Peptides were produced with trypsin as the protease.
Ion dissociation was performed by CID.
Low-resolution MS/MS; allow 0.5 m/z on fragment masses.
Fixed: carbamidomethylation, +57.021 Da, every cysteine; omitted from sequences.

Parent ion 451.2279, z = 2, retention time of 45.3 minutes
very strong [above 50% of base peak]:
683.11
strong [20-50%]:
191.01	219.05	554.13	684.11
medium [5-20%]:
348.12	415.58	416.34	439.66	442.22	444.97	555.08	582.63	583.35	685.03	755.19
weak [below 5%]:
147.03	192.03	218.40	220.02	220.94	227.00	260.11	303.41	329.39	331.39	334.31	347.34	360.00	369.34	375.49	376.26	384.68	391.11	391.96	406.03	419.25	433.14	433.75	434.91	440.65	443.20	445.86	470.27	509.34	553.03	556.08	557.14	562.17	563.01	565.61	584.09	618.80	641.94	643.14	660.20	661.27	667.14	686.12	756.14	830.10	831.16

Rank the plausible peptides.
AFEYMLK (99%)

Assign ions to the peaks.
147.03	y1
191.01	a2
219.05	b2
348.12	b3
391.11	y3
391.96	y3 isotope
415.58	y6(2+)
442.22	p-18(2+)
554.13	y4
555.08	y4 isotope
641.94	b5
643.14	b5 isotope
683.11	y5
684.11	y5 isotope
755.19	b6
756.14	b6 isotope

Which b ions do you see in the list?
b2, b3, b5 and b6.